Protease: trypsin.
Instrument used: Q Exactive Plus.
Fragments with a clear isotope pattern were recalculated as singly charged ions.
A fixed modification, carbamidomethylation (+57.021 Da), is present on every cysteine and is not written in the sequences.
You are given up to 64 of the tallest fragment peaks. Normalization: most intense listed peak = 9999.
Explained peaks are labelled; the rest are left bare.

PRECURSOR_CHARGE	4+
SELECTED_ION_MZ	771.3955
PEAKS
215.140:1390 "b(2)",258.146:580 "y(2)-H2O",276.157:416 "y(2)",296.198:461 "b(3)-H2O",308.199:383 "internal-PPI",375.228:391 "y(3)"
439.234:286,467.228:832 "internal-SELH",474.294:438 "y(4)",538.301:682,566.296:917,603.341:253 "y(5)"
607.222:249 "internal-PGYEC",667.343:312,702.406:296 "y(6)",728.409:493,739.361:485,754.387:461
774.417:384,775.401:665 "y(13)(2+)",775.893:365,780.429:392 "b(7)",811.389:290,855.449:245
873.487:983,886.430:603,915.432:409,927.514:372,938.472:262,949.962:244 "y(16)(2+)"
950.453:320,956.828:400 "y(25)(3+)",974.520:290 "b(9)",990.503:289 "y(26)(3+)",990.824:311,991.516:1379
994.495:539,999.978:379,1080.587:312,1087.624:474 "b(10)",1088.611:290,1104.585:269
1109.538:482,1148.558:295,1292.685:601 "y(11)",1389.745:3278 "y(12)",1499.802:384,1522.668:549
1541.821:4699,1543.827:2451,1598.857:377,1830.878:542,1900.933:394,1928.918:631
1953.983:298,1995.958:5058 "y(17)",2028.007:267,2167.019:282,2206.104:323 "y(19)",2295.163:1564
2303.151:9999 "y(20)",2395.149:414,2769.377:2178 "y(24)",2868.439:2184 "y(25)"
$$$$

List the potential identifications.
1. LTVSELHPPIPGYECPPDHQLVEVVEK (0.99)

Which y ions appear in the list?
y2, y3, y4, y5, y6, y11, y12, y13, y16, y17, y19, y20, y24, y25 and y26.

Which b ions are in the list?
b2, b7, b9 and b10.

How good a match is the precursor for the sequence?
The error is +1.5 ppm, given a calculated m/z of 771.3943.